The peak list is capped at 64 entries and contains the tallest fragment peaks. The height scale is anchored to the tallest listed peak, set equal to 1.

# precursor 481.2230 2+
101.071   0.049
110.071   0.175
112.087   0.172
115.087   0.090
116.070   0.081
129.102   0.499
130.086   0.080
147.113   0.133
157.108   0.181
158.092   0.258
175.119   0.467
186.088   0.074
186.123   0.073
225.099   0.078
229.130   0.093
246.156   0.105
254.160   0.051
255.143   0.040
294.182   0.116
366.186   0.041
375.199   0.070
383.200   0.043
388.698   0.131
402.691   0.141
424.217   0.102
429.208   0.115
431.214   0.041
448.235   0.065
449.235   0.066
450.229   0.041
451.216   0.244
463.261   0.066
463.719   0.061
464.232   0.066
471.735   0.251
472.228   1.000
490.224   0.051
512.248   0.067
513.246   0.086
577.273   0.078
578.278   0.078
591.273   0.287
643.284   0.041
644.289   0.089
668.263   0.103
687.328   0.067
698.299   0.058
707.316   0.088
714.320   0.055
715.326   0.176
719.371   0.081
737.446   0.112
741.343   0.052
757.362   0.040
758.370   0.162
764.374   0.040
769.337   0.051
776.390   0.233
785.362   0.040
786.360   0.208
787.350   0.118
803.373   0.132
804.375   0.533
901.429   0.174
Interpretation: TGEHQDFK
Estimated confidence: 0.90
Mods: none
Mass error: +1.4 ppm
Backbone bonds with an ion: 3 of 7
Protein match: Sulfatase (Amuc_1033, B2UQX4)
Position in protein: 470-477
Species: Akkermansia muciniphila
Stretches of unproven order: T1-G2, E3-D6
Identified fragments: immonium Q (101.071); immonium H (110.071); y1-H2O (129.102); y1-NH3 (130.086); y1 (147.113); y2 (294.182); b6 (668.263); y6-H2O (785.362); y6 (803.373)
Likely also present: RPEEMAAR (2+, m/z 480.24): y1 (175.119); y2 (246.156); b2 (254.160); y4 (448.235); b4 (512.248); y5 (577.273); b5 (643.284); b6 (714.320)

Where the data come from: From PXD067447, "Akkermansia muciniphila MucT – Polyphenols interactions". The sample was sourced from Akkermansia muciniphila ATCC BAA-835. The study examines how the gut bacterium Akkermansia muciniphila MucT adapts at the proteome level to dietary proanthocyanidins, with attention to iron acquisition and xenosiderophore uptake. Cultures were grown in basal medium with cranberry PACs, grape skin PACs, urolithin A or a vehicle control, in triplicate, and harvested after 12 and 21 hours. Recorded for this sample: strain: MucT (ATCC BAA-835); material: cells; medium: basal medium; treatment: vehicle control; time: 21 h. The protease used was trypsin. Spectra from Orbitrap Exploris 480, fragmentation method HCD.